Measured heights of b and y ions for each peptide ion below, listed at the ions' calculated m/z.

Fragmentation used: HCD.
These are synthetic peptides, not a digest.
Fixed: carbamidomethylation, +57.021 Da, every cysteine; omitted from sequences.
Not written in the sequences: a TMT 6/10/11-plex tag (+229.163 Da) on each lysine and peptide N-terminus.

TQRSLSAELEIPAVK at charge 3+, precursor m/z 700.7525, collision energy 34
322.221 <0.22> (y4^2)
376.276 <0.15> (y1)
378.763 <0.02> (y5^2)
451.766 <0.01> (b6^2)
475.344 <0.13> (y2)
487.285 <0.02> (b7^2)
546.381 <0.13> (y3)
551.806 <0.20> (b8^2)
608.348 <0.15> (b9^2)
643.434 <0.77> (y4)
672.870 <1.00> (b10^2)
729.412 <0.29> (b11^2)
756.518 <0.05> (y5)
777.938 <0.01> (b12^2)
813.457 <0.01> (b13^2)
885.561 <0.02> (y6)
973.563 <0.04> (b7)
1102.605 <0.02> (b8)
1344.732 <0.08> (b10)
1457.816 <0.02> (b11)

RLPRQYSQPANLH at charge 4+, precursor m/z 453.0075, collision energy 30
156.077 <0.86> (y1)
193.639 <0.04> (b1^2)
269.161 <0.06> (y2)
276.150 <0.16> (y5^2)
377.559 <0.07> (b7^3)
383.204 <0.06> (y3)
420.245 <0.40> (b8^3)
452.596 <0.78> (b9^3)
454.241 <0.08> (y4)
476.275 <0.36> (b10^3)
514.290 <1.00> (b11^3)
551.294 <0.33> (y5)
551.984 <0.26> (b12^3)
565.835 <0.10> (b7^2)
629.865 <0.29> (b8^2)
713.909 <0.18> (b10^2)
770.931 <0.78> (b11^2)

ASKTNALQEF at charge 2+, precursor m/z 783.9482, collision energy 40
166.086 <0.16> (y1)
301.207 <0.14> (b1)
388.239 <0.06> (b2)
423.187 <0.01> (y3)
480.798 <0.97> (b5^2)
516.316 <1.00> (b6^2)
572.858 <0.50> (b7^2)
636.887 <0.38> (b8^2)
701.409 <0.10> (b9^2)
745.497 <0.04> (b3)
960.588 <0.18> (b5)
1031.625 <0.11> (b6)
1144.709 <0.05> (b7)
1266.689 <0.01> (y9)

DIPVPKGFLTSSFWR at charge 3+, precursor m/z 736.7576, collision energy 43
175.119 <0.22> (y1)
345.197 <1.00> (b1)
361.198 <0.03> (y2)
458.281 <0.34> (b2)
508.267 <0.01> (y3)
554.860 <0.03> (b6^2)
555.334 <0.11> (b3)
583.371 <0.03> (b7^2)
595.299 <0.02> (y4)
654.402 <0.11> (b4)
656.905 <0.05> (b8^2)
682.331 <0.02> (y5)
713.447 <0.02> (b9^2)
763.971 <0.01> (b10^2)
777.935 <0.18> (y11^2)
783.378 <0.03> (y6)
807.487 <0.01> (b11^2)
827.469 <0.01> (y12^2)
851.003 <0.01> (b12^2)
875.996 <0.04> (y13^2)
896.462 <0.02> (y7)
932.538 <0.02> (y14^2)
1043.531 <0.01> (y8)
1100.552 <0.05> (y9)
1554.863 <0.01> (y11)

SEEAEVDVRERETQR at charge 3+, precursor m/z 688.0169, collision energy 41
175.119 <1.00> (y1)
303.178 <0.12> (y2)
317.202 <0.29> (b1)
345.188 <0.06> (y5^2)
404.225 <0.26> (y3)
446.245 <0.42> (b2)
533.268 <0.25> (y4)
537.294 <0.55> (y8^2)
575.287 <0.62> (b3)
622.820 <0.07> (b9^2)
646.325 <0.47> (b4)
689.369 <0.20> (y5)
775.367 <0.86> (b5)
874.436 <0.15> (b6)
989.462 <0.79> (b7)

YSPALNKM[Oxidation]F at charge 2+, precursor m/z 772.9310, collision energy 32
393.234 <0.92> (b1)
480.266 <1.00> (b2)
533.302 <0.09> (y7^2)
616.874 <0.56> (b7^2)
648.355 <0.29> (b4)
670.380 <0.08> (y3)
690.391 <0.19> (b8^2)
761.440 <0.29> (b5)
784.422 <0.12> (y4)
875.482 <0.26> (b6)
897.507 <0.08> (y5)
1065.596 <0.41> (y7)
1152.628 <0.36> (y8)

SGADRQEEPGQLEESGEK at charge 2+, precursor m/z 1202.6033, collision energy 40
317.202 <0.15> (b1)
374.224 <0.13> (b2)
376.276 <1.00> (y1)
445.261 <0.11> (b3)
505.318 <0.20> (y2)
560.288 <0.76> (b4)
562.340 <0.40> (y3)
649.372 <0.58> (y4)
692.836 <0.16> (b11^2)
716.389 <0.24> (b5)
778.414 <0.38> (y5)
813.900 <0.11> (b13^2)
844.447 <0.10> (b6)
907.457 <0.27> (y6)
922.963 <0.43> (y14^2)
973.490 <0.50> (b7)
1020.541 <0.14> (y7)
1102.533 <0.65> (b8)
1205.621 <0.10> (y9)
1256.607 <0.18> (b10)
1302.674 <0.71> (y10)

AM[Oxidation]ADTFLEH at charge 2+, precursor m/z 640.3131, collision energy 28
156.077 <1.00> (y1)
285.119 <0.24> (y2)
301.207 <0.03> (b1)
398.203 <0.08> (y3)
448.243 <0.02> (b2)
519.280 <0.02> (b3)
545.272 <0.03> (y4)
634.307 <0.17> (b4)
646.320 <0.10> (y5)
735.354 <0.18> (b5)
832.384 <0.02> (y7)
882.423 <0.46> (b6)
995.507 <0.38> (b7)
1124.550 <0.73> (b8)